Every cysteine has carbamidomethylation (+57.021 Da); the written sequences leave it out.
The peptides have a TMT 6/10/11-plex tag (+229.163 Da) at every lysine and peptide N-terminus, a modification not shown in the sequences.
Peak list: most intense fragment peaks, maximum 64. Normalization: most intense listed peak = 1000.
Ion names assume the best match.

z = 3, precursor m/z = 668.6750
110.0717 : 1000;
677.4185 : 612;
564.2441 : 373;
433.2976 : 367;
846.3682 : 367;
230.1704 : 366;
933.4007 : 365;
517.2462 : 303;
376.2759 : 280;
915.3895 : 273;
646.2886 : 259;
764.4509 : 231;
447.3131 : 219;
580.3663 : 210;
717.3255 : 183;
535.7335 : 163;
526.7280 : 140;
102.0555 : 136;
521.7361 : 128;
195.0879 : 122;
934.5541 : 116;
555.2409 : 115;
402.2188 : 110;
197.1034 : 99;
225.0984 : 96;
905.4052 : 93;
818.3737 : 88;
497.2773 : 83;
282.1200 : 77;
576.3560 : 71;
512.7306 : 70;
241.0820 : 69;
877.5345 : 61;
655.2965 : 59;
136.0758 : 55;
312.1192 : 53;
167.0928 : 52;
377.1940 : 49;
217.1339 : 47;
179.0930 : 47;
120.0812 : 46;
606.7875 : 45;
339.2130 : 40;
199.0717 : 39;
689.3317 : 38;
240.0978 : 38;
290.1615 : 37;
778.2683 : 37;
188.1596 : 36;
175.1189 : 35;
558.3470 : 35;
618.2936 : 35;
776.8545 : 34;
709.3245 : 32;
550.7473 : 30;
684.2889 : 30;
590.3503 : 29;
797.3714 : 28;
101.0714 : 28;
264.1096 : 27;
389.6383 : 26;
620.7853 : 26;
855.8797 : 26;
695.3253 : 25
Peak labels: 376.2759 -> y1, 433.2976 -> y2, 580.3663 -> y3, 677.4185 -> y4, 339.2130 -> y4^2, 764.4509 -> y5, 877.5345 -> y6, 934.5541 -> y7, 402.2188 -> b2, 517.2462 -> b3, 646.2886 -> b4, 717.3255 -> b5, 846.3682 -> b6, 933.4007 -> b7, 535.7335 -> b8^2, 564.2441 -> b9^2, 620.7853 -> b10^2, 915.3895 -> b7-H2O, 526.7280 -> b8-H2O^2, 555.2409 -> b9-H2O^2, 655.2965 -> b11-H2O^2, 618.2936 -> a4, 689.3317 -> a5, 818.3737 -> a6, 905.4052 -> a7, 167.0928 -> internal HG-CO, 195.0879 -> internal HG, 197.1034 -> internal SH-CO, 225.0984 -> internal SH, 264.1096 -> internal SHG-H2O, 282.1200 -> internal SHG, 102.0555 -> immonium E, 110.0717 -> immonium H, 120.0812 -> immonium F, 230.1704 -> whole tag
Best match: GDDEAESHGLSPFGK (confident, 99%)
Formula: C81[13C]8H136N20[15N]2O30
Theoretical neutral mass: 2003.0002 Da
Precursor mass error: +1.5 ppm
Explained intensity: 82%
Bond coverage: 13 of 14
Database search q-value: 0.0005
Organism: Mus musculus
Order not fixed by the main ion series: G1-D2

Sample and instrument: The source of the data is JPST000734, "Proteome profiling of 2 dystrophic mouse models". Organism of origin: Mus musculus. Conditions of this sample: strain: C57BL/6 background; material: tibialis anterior muscle; health: mixed: healthy and Duchenne muscular dystrophy models; time: 16 weeks of age; multiplexed genotypes: wild type, mdx, mdx52 (3 mice each); fraction: IEF fraction 34. Digested with trypsin. Data were collected with HCD fragmentation on Q Exactive.